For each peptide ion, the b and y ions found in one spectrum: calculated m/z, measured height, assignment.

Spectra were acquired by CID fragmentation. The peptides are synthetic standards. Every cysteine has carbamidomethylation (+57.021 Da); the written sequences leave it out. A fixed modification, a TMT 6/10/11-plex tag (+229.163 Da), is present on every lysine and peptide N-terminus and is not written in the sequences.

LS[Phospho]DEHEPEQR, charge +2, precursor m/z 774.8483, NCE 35
529.273 = 1.000 y4
924.417 = 0.610 y7
1020.424 = 0.470 b6
303.178 = 0.310 y2
625.280 = 0.310 b3
1039.444 = 0.240 y8
795.374 = 0.230 y6
754.322 = 0.210 b4
658.315 = 0.190 y5
343.254 = 0.140 b1
1246.519 = 0.130 b8
891.381 = 0.100 b5
603.725 = 0.070 y9^2+
510.253 = 0.040 b2
1374.578 = 0.040 b9
398.191 = 0.030 y6^2+
432.220 = 0.030 y3
559.242 = 0.030 b7^2+
446.194 = 0.020 b5^2+
462.712 = 0.020 y7^2+
520.226 = 0.020 y8^2+
1206.442 = 0.020 y9
329.661 = 0.010 y5^2+

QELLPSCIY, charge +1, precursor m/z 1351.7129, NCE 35
713.440 = 1.000 b4
600.355 = 0.470 b3
1170.639 = 0.320 b8
487.271 = 0.250 b2
1057.555 = 0.190 b7
897.524 = 0.060 b6
639.281 = 0.040 y5
752.365 = 0.020 y6
810.492 = 0.020 b5

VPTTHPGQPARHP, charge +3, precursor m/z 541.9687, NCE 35
765.446 = 1.000 b5
430.230 = 0.900 y8^2+
577.320 = 0.720 y5
524.293 = 0.610 b8^2+
859.453 = 0.520 y8
628.387 = 0.420 b4
754.918 = 0.350 b12^2+
686.388 = 0.290 b11^2+
381.704 = 0.250 y7^2+
383.226 = 0.220 b5^2+
762.401 = 0.220 y7
329.239 = 0.160 b1
460.264 = 0.160 b7^2+
648.334 = 0.150 y12^2+
527.339 = 0.090 b3
480.268 = 0.070 y4
498.760 = 0.060 y9^2+
705.379 = 0.060 y6
608.338 = 0.050 b10^2+
409.231 = 0.030 y3
253.130 = 0.020 y2
572.819 = 0.020 b9^2+
289.164 = 0.010 y5^2+
599.807 = 0.010 y11^2+

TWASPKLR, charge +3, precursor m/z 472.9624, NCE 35
621.884 = 1.000 b7^2+
565.342 = 0.460 b6^2+
175.119 = 0.190 y1
588.334 = 0.190 b3
543.835 = 0.180 y7^2+
675.366 = 0.140 b4
371.760 = 0.130 y4^2+
331.218 = 0.090 b1
517.297 = 0.080 b2
415.276 = 0.070 y5^2+
645.461 = 0.050 y3
450.795 = 0.040 y6^2+
742.514 = 0.040 y4
288.203 = 0.020 y2
829.546 = 0.020 y5
900.583 = 0.020 y6
1086.662 = 0.020 y7
323.234 = 0.010 y3^2+

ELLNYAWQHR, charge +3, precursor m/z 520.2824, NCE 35
626.316 = 1.000 y4
699.424 = 0.950 b4
697.353 = 0.420 y5
440.236 = 0.350 y3
472.297 = 0.260 b2
585.381 = 0.250 b3
933.524 = 0.220 b6
862.487 = 0.200 b5
312.178 = 0.170 y2
313.662 = 0.170 y4^2+
430.712 = 0.160 y6^2+
349.180 = 0.140 y5^2+
175.119 = 0.080 y1
860.416 = 0.080 y6
487.733 = 0.070 y7^2+
692.864 = 0.060 b9^2+
359.213 = 0.030 b1
544.275 = 0.020 y8^2+
974.459 = 0.020 y7
1247.662 = 0.020 b8
220.622 = 0.010 y3^2+
600.817 = 0.010 y9^2+
1119.604 = 0.010 b7